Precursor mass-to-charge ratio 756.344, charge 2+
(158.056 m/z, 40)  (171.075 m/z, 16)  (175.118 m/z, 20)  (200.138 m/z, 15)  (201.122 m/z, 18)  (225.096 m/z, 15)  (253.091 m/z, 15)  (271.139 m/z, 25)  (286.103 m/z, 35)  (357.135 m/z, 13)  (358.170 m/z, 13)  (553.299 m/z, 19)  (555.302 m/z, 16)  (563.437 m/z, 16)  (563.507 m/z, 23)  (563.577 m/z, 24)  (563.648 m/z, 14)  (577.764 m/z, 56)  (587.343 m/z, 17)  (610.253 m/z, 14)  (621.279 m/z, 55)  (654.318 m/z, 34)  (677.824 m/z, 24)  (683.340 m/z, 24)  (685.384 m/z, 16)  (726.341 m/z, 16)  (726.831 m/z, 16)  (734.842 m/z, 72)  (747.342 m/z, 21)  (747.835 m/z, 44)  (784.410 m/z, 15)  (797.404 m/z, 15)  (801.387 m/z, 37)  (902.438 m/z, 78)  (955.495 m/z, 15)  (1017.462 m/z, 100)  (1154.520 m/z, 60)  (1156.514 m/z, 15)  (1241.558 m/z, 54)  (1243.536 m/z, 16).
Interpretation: (carb)-NISHDTFGTTYGR, firm, 99%
Modified residues: carbamylation on the N-terminus | Elemental formula: C64H94N20O23 | Calculated mass: 1510.6801 Da | Explained intensity: 63% | Cleavages seen: 8 of 12 | Species: Homo sapiens | Precursor neutral mass: 1510.673 Da
Peak identities: b1 158.056 | y1 175.118 | int IS 201.122 | int SH 225.096 | int HD 253.091 | b2 271.139 | b3 358.170 | y10^2 577.764 | b5 610.253 | y11^2 621.279 | y6 654.318 | y12^2 677.824 | precursor-18^2 747.342 | precursor-17^2 747.835 | y7 801.387 | y8 902.438 | y9 1017.462 | y10 1154.520 | y11 1241.558

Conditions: Sampled organism(s): Homo sapiens. Sample details: strain: NB4; material: cells; medium: RPMI-1640; method: label-free nanoLC-MS/MS, Q Exactive, Top10 HCD. Digested with trypsin. Spectra were acquired by HCD fragmentation.